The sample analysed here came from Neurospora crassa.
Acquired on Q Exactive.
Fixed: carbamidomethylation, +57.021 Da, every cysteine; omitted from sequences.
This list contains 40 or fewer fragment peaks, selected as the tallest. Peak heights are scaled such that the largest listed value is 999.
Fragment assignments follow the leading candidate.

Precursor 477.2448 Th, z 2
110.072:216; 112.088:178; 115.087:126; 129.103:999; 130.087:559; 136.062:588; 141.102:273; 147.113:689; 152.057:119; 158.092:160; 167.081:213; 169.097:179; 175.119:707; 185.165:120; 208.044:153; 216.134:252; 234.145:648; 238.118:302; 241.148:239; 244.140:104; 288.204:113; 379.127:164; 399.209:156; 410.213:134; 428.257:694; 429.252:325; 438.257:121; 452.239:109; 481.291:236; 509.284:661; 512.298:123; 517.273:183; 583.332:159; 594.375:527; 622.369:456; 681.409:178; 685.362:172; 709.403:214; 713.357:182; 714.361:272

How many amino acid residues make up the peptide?
8 residues long.

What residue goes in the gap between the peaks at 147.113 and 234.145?
Observed 87.032, residue mass 87.032, matched to serine (S).

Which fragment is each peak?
[(147.113, "y1+"), (234.145, "y2+"), (399.209, "y7++"), (244.140, "b2+"), (129.103, "y1-H2O+"), (130.087, "y1-NH3+"), (216.134, "y2-H2O+"), (410.213, "b4-H3PO4+"), (509.284, "b5-H3PO4+"), (622.369, "b6-H3PO4+"), (709.403, "b7-H3PO4+"), (428.257, "p-H3PO4++"), (112.088, "immonium R-NH3")]

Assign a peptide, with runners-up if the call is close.
RSPS(ph)VLSK, probable, 90% or RS(ph)PSVLSK, unlikely, 5%

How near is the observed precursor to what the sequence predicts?
Calculated m/z: 477.2444; error: +0.8 ppm.